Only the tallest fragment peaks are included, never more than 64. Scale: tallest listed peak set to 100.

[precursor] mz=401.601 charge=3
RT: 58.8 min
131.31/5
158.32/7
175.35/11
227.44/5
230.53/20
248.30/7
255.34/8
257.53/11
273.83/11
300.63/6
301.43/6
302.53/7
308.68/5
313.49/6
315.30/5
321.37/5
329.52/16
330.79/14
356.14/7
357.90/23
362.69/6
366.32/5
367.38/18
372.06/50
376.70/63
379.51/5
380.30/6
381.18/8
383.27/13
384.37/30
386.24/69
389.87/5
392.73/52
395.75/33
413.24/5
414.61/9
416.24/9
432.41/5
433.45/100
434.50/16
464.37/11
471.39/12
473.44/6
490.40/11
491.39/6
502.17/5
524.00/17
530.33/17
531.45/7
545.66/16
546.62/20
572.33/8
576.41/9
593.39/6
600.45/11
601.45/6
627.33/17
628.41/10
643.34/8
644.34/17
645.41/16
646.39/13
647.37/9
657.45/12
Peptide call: IK[+229.1629]EGLGK[+229.1629], very likely
Mods: a TMT 6/10/11-plex tag on K2 and a TMT 6/10/11-plex tag on K7
Calculated mass: 1201.7800 Da
Bond coverage: 6 of 6
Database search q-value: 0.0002
Precursor neutral mass: 1201.781 Da
Stretches of unproven order: none
Marked peaks: 273.83 -> y3^2 | 302.53 -> y4^2 | 329.52 -> b4^2 | 376.70 -> y1 or b5-H2O^2 | 386.24 -> b5^2 | 395.75 -> parent-H2O^3 | 414.61 -> b6^2 | 433.45 -> y2 | 434.50 -> y2 isotope | 471.39 -> b2 | 545.66 -> y6^2 | 546.62 -> y3 | 600.45 -> b3 | 657.45 -> b4

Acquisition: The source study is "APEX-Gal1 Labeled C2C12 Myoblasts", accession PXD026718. The sample originates from Mus musculus. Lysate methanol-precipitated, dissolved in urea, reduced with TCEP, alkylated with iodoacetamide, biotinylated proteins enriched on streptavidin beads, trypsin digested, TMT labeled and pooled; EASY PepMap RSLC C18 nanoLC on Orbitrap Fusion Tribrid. Sample details: strain: C2C12; material: myoblast cells; treatment: APEX-galectin-1 proximity labeling; extract: streptavidin enrichment of biotinylated proteins. The proteins underwent trypsin digestion. Fragmentation was carried out by CID, with Orbitrap Fusion as the instrument. Fragment tolerance: 0.5 m/z.